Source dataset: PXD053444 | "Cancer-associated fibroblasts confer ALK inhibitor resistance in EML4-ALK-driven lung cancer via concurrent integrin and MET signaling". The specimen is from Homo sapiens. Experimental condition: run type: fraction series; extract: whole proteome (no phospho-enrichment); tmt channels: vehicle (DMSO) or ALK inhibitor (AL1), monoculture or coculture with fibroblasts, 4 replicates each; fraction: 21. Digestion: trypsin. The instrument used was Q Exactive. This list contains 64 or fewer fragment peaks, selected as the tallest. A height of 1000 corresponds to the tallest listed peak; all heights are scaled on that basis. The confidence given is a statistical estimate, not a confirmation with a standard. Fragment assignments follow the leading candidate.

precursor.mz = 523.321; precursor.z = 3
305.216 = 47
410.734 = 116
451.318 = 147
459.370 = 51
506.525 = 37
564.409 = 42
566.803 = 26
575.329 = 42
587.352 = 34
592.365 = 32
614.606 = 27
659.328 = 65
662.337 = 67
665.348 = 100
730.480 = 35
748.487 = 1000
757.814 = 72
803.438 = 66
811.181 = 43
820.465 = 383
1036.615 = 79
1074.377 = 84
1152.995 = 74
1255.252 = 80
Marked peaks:
cleaved tag	305.216
b4²⁺	410.734
y1	451.318
y2	564.409
b2-NH3	575.329
b2	592.365
y4-H2O	730.480
y4	748.487
b4-NH3	803.438
b4	820.465
Best hit: (tmtpro)-RMLDPSIK(tmtpro) (98%)
Molecular formula: C57[13C]14H124N14[15N]4O18S; Share of listed intensity explained: 69%; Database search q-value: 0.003; Taxon: Homo sapiens; Order taken from the database: R1-M2, L3-D4, P5-S6